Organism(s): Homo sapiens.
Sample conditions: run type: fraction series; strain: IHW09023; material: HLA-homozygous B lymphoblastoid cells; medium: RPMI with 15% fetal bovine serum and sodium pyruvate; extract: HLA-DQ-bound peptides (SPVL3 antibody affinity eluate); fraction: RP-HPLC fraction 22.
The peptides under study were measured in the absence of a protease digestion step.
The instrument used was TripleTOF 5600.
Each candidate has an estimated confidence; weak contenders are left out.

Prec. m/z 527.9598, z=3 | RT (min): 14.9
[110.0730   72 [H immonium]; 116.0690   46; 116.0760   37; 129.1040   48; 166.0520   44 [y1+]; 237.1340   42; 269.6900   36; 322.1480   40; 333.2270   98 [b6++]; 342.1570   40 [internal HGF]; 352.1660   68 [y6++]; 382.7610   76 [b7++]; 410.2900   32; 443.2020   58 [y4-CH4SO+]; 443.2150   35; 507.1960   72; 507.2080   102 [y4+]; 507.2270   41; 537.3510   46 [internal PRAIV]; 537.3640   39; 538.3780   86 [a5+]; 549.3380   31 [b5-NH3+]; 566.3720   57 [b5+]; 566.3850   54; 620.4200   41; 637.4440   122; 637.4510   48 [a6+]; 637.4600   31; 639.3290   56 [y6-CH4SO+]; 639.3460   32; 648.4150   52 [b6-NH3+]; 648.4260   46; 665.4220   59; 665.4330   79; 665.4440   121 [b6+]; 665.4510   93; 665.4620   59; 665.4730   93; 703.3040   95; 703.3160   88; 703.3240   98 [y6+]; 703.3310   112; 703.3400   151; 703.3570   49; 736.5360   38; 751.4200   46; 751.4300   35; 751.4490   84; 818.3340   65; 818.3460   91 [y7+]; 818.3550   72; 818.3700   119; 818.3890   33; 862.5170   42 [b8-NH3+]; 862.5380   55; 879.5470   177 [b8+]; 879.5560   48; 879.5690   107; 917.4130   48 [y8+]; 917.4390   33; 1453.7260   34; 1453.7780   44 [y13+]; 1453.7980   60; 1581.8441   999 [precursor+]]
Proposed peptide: KPRAIVVDPVHGFM[+15.9949] (confidence 99%)
Modified residues: oxidation on M14; Mass error: +5.0 ppm; Matched intensity: 51%; Cleavages seen: 7 of 13; Protein: Low-density lipoprotein receptor (LDLR, P01130); Protein's organism: Homo sapiens; Observed mass: 1580.858 Da; Order not fixed by the main ion series: P2-I5, P9-V10, H11-F13